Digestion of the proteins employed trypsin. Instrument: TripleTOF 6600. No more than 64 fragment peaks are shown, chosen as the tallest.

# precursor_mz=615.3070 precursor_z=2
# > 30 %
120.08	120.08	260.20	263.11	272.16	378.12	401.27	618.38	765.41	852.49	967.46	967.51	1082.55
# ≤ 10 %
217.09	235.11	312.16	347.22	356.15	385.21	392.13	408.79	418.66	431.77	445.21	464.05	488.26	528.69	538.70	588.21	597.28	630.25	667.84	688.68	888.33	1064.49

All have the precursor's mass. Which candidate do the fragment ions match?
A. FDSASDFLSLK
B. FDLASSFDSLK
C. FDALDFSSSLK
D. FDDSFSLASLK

Choose D, FDDSFSLASLK.

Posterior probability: 0.99
Peak annotations: 967.51 (y9), 120.08 (immonium F), 260.20 (y2), 272.16 (internal-SLA), 378.12 (b3), 618.38 (y6), 852.49 (y8), 1082.55 (y10), 235.11 (a2), 347.22 (y3), 1064.49 (y10-H2O)